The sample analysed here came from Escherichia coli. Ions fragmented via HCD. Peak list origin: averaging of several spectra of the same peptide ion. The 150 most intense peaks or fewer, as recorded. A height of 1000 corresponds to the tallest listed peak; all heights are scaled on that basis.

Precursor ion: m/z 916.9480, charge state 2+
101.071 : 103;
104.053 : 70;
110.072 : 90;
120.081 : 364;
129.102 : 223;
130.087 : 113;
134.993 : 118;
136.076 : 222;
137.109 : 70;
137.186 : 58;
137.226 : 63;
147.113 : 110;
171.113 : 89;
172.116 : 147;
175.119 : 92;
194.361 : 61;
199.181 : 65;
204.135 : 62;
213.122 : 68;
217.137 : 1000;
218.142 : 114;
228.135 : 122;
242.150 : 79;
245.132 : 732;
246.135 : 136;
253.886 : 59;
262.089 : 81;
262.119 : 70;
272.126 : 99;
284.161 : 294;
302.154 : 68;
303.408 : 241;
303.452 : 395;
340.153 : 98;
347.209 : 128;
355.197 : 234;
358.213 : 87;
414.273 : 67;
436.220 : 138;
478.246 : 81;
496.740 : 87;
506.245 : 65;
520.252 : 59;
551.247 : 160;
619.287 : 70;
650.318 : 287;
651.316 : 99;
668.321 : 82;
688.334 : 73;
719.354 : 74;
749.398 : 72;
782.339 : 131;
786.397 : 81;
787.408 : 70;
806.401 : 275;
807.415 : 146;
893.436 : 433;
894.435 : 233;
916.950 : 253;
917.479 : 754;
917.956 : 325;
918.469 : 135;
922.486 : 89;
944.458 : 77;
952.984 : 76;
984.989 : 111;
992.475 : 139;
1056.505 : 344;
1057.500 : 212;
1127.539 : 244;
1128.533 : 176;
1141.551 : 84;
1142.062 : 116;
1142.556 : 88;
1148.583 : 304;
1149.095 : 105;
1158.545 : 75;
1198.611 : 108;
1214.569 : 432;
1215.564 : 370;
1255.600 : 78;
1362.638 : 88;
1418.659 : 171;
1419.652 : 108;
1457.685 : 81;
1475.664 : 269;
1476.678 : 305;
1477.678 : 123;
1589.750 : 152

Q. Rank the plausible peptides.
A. MIIGGFSAYSGVVDW(diox)AK - very strong, 99%

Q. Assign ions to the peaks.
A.
104.053 immonium M
120.081 immonium F
129.102 y1-H2O
130.087 y1-NH3
136.076 immonium Y
147.113 y1
171.113 internal IG
217.137 a2
218.142 a2 isotope
228.135 internal IGG
245.132 b2
246.135 b2 isotope
262.119 internal GGF
358.213 b3
436.220 y3
551.247 y4
650.318 y5
651.316 y5 isotope
806.401 y7
807.415 y7 isotope
893.436 y8
894.435 y8 isotope
916.950 precursor++
1056.505 y9
1057.500 y9 isotope
1127.539 y10
1128.533 y10 isotope
1214.569 y11
1215.564 y11 isotope
1418.659 y13
1419.652 y13 isotope
1457.685 y14-H2O
1475.664 y14
1476.678 y14 isotope
1477.678 y14 2nd isotope

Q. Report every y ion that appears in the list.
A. y1, y3, y4, y5, y7, y8, y9, y10, y11, y13 and y14.

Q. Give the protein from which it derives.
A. Serine hydroxymethyltransferase (glyA, P0A825), residues 169 to 185.

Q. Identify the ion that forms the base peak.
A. The ion at m/z 217.137 is a2, corresponding to the first 2 residues (MI), charge 1+, minus CO.